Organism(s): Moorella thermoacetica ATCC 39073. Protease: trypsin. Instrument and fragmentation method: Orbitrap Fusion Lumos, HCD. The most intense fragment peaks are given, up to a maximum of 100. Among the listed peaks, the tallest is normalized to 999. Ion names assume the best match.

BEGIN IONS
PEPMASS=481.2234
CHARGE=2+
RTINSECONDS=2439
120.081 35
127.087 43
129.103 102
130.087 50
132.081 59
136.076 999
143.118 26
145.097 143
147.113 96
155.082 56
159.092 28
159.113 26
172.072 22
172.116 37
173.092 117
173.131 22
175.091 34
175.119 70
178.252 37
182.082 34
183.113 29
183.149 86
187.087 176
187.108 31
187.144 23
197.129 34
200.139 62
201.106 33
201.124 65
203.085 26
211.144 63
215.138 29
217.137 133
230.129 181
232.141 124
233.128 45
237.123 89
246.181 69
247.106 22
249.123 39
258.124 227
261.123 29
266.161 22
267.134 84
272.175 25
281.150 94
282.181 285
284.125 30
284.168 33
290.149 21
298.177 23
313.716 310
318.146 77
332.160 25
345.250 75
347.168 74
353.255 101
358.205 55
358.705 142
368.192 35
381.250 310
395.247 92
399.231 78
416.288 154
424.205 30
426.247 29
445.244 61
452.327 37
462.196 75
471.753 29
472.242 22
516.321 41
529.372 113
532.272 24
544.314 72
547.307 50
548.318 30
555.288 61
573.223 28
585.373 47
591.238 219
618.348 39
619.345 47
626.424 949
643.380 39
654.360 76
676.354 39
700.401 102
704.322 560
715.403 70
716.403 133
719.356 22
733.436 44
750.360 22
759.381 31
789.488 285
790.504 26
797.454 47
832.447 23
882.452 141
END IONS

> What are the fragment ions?
W immonium = 159.092 | y1 = 175.119 | a2 = 230.129 | y2 = 232.141 | b2 = 258.124 | y3 = 347.168 | y4 = 462.196 | y5-18 = 573.223 | y5 = 591.238 | y6 = 704.322

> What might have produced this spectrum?
AWLEDDGR, probability 0.99
Apparently also in the isolation window: ATYPIAVVK (2+), giving y1 = 147.113 | b2 = 173.092 | y2 = 246.181 | y3 = 345.250 | y4 = 416.288 | y5 = 529.372 | y6 = 626.424 | b7 = 716.403 | y7 = 789.488